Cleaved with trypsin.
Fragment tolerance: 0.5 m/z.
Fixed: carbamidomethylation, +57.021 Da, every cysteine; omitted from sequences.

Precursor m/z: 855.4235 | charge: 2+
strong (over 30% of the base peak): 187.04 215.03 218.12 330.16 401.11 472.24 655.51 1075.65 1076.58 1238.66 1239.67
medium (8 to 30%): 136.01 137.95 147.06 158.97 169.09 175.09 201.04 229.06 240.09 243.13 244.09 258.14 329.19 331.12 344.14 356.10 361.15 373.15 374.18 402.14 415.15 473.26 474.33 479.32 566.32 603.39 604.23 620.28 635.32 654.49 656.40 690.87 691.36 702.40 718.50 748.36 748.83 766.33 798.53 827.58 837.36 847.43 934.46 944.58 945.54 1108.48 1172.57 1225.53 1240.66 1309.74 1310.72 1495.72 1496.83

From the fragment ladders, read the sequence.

Taking the precursor at m/z 855.4235 with its charge of 2+, we get a neutral mass of 1708.832 Da.

Starting from water plus a proton (19.018), the y series reads from the C-terminus:
y1 147.06: +128.04 = K/Q
y2 218.12: +71.06 = A
y ion 361.15: +143.03 = a gap of unknown composition
y ion 474.33: +113.18 = L/I
y ion 603.39: +129.06 = E
y ion 702.40: +99.01 = V
y ion 944.58: +242.18 = a gap (could be E + L/I, or K/Q + N, in either order)
y ion 1075.65: +131.07 = M
y ion 1238.66: +163.01 = Y
y ion 1309.74: +71.08 = A
y ion 1495.72: +185.98 = a gap (could be W, or A + D, or E + G, or S + V, in either order)
Taking the last y ion from MH+ leaves 214.12 = a gap (could be D + V, or L/I + T, in either order)

We read the b series from the N-terminus, starting from a proton (1.007):
b2 215.03: +214.02 = a gap (could be D + V, or L/I + T, in either order)
b3 330.16: +115.13 = D
b4 401.11: +70.95 = A
b5 472.24: +71.13 = A
b6 635.32: +163.08 = Y
b7 766.33: +131.01 = M

Putting the steps together: <gap 214.02>DAAYM<gap 242.18>VEL<gap 143.03>A(K/Q). This is not a full sequence. Any L could be I.

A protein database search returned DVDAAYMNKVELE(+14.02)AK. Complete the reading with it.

- DV: calculated 214.095, observed 214.02
- NK: calculated 242.138, observed 242.18
- E(+14.02): calculated 143.058, observed 143.03
Total: 1708.834 Da calculated, 1708.832 Da from the precursor.

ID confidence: 0.90
Ions assigned: 147.06 [y1] | 218.12 [y2] | 361.15 [y3] | 474.33 [y4] | 603.39 [y5] | 702.40 [y6] | 944.58 [y8] | 1075.65 [y9] | 1238.66 [y10] | 1309.74 [y11] | 655.51 [y11^2] | 690.87 [y12^2] | 1495.72 [y13] | 215.03 [b2] | 330.16 [b3] | 401.11 [b4] | 472.24 [b5] | 635.32 [b6] | 766.33 [b7] | 344.14 [y3-NH3] | 187.04 [a2] | 373.15 [a4] | 748.36 [b7-H2O or y13^2] | 136.01 [imm(Y)] | 402.14 [b4 M+1] | 473.26 [b5 M+1] | 945.54 [y8 M+1] | 1076.58 [y9 M+1] | 1239.67 [y10 M+1] | 1310.72 [y11 M+1] | 1496.83 [y13 M+1]